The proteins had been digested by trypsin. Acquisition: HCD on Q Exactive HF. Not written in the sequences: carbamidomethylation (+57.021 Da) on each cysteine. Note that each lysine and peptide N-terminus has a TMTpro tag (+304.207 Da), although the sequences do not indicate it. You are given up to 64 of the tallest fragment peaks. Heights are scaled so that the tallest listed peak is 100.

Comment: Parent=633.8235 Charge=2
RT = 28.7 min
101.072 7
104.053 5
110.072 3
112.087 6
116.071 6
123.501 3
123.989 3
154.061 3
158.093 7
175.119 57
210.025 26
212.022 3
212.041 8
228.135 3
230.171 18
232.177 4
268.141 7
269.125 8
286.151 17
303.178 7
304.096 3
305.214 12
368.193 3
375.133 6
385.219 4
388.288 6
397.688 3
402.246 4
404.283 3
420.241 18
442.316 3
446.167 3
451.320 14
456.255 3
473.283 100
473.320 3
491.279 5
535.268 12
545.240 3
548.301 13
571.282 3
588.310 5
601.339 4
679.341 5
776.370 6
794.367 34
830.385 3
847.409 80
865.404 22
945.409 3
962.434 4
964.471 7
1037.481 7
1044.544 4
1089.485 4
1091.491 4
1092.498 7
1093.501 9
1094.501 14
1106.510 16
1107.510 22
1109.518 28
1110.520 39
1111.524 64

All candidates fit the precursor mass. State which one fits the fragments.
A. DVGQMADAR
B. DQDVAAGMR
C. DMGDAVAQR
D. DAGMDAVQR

DAGMDAVQR (D). Ion types: b and y; matched: 3 for A, 4 for B, 7 for C and 14 for D.

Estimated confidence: almost certain
Fragment assignments: 473.28 = y4, 847.41 = y8, 175.12 = y1, 794.37 = b5, 865.40 = b6, 420.24 = b1, 286.15 = y2-NH3, 548.30 = b3, 305.21 = whole tag, 158.09 = y1-NH3, 964.47 = b7, 303.18 = y2, 101.07 = imm(Q), 112.09 = imm(R-NH3), 375.13 = int(AGMD), 776.37 = y7, 679.34 = b4, 104.05 = imm(M), 491.28 = b2, 588.31 = y5, 402.25 = y3, 385.22 = y3-NH3, 571.28 = y5-NH3, 456.26 = y4-NH3, 228.14 = int(VQ), 830.39 = y8-NH3, 304.10 = int(GMD)